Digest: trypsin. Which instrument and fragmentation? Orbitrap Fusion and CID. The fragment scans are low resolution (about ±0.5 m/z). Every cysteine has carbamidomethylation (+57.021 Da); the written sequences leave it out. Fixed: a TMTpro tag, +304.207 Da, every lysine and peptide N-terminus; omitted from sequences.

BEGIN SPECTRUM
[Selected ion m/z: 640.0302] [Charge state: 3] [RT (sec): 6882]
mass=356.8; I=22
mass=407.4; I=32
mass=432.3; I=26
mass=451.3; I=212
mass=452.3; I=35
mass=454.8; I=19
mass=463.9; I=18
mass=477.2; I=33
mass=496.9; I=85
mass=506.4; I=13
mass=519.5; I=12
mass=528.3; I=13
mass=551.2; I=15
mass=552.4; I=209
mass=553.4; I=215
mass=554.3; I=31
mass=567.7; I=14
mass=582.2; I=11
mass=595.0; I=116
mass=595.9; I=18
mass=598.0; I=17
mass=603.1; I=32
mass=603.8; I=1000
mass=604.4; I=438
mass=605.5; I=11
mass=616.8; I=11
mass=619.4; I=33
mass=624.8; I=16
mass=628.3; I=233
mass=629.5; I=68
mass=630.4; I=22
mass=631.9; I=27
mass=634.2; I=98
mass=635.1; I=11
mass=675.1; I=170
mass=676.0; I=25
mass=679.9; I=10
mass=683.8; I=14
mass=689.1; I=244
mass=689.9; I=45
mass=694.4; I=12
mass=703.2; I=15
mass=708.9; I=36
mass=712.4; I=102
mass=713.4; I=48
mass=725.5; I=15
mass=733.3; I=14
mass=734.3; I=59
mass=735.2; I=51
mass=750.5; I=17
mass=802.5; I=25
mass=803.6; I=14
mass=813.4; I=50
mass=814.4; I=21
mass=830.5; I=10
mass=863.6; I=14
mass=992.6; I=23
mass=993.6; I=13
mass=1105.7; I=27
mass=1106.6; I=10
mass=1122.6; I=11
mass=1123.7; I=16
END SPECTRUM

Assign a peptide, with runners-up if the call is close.
TASSVIELTCTK
How sure: very strong
Lower-ranked matches: none close

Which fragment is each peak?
[(451.3, "y1"), (552.4, "y2"), (712.4, "y3"), (356.8, "y3^2"), (813.4, "y4"), (407.4, "y4^2"), (477.2, "b2"), (432.3, "b6^2"), (992.6, "b7"), (496.9, "b7^2"), (1105.7, "b8"), (553.4, "b8^2"), (603.8, "b9^2"), (734.3, "b11^2"), (595.0, "b9-18^2"), (675.1, "b10-18^2"), (452.3, "y1 isotope"), (713.4, "y3 isotope"), (814.4, "y4 isotope"), (993.6, "b7 isotope"), (1106.6, "b8 isotope")]

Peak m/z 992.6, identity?
The annotation at m/z 992.6 is b7, which stands for the first 7 residues (TASSVIE), charge 1+.

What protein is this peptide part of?
Cation-independent mannose-6-phosphate receptor (IGF2R, P11717), residues 2087 to 2098.

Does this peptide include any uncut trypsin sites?
None were missed.